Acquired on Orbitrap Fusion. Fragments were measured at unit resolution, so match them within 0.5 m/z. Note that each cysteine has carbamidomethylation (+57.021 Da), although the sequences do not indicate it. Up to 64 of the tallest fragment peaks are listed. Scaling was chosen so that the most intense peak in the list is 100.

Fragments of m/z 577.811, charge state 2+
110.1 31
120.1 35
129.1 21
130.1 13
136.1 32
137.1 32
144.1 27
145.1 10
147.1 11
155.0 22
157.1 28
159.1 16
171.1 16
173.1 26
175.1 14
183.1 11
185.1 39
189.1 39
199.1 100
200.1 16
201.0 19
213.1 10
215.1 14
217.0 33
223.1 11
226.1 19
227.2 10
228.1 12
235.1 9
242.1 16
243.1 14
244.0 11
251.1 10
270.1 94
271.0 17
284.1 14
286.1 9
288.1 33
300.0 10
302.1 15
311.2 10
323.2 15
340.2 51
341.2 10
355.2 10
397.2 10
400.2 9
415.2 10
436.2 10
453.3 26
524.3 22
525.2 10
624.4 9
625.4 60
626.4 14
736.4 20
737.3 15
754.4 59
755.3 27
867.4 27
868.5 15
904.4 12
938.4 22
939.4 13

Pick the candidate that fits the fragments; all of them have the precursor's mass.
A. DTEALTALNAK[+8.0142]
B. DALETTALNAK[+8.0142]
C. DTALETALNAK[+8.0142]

The answer is C.

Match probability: 99%
Fragment assignments:
y1-H2O 137.1
y1 155.0
a2 189.1
b2-H2O 199.1
b2 217.0
y2 226.1
b3-H2O 270.1
b3 288.1
y3-NH3 323.2
y3 340.2
y4-NH3 436.2
y4 453.3
y5 524.3
y5 isotope 525.2
y6 625.4
y6 isotope 626.4
y7-H2O 736.4
y7 754.4
y7 isotope 755.3
y8 867.4
y8 isotope 868.5
y9 938.4
y9 isotope 939.4